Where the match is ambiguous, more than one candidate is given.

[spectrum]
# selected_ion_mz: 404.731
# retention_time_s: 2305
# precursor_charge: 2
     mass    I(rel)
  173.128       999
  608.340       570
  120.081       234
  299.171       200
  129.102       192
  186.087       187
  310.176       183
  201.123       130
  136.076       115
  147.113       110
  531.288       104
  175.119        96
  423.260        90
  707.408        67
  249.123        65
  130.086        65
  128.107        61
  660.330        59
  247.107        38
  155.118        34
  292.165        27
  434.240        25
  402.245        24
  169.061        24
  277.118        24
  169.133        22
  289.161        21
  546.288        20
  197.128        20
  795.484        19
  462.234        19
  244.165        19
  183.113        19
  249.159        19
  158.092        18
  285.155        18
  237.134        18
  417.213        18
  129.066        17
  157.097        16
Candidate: TVGQLYK
Confidence: 0.99
Next best: none found
Modified residues: none | Chemical formula: C37H61N9O11 | Share of listed intensity explained: 76% | Cleavages seen: 5 of 6 | Order taken from the database: G3-Q4
Explained peaks: 173.128 a2, 608.340 y5, 299.171 GQL internal, 129.102 y1-H2O, 186.087 GQ internal, 310.176 y2, 201.123 b2, 136.076 Y immonium, 147.113 y1, 423.260 y3, 707.408 y6, 130.086 y1-NH3, 292.165 y2-H2O, 462.234 GQLY internal, 183.113 b2-H2O, 158.092 GQ-CO internal, 285.155 VGQ internal, 157.097 VG internal

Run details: Origin (species): Homo sapiens. Sample conditions: strain: LX-2; material: hepatic stellate cell lysate (in vitro labeling); comparison: 10 µM DP-PT probe versus 10 µM DP-PT probe plus 50 µM DP. Proteins were digested with trypsin. Data were collected with HCD fragmentation on Q Exactive.